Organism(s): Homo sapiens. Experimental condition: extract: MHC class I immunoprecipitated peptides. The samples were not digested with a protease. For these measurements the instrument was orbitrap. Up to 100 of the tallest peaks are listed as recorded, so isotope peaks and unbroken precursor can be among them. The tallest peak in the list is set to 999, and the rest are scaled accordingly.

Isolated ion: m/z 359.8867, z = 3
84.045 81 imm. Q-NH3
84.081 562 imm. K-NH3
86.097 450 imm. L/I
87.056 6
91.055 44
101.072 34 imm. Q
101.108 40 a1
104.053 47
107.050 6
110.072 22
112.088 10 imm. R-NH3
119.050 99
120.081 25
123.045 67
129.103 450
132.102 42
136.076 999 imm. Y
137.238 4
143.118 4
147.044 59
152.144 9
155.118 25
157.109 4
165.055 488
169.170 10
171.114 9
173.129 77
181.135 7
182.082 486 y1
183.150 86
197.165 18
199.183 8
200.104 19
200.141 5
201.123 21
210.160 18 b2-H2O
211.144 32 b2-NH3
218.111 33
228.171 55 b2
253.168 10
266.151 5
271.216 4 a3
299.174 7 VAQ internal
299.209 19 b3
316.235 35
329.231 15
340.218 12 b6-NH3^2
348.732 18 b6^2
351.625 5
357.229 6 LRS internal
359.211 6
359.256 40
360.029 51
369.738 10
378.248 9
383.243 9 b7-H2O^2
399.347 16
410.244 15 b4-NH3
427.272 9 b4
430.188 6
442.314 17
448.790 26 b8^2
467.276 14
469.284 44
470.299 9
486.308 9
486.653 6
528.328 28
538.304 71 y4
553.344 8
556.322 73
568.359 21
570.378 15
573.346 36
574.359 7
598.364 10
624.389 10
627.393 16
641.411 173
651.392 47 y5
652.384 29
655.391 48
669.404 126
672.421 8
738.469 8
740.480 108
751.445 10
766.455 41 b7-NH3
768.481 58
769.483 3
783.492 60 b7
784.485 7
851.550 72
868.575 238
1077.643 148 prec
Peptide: KVAQLRSLY
Estimated confidence: 99%
Formula: C49H84N14O13 | Matched intensity: 51% | Protein: pre-rRNA 2'-O-ribose RNA methyltransferase FTSJ3 (FTSJ3, Q8IY81) | Position in protein: 778-786 | Neutral mass: 1076.638 Da | Order taken from the database: K1-V2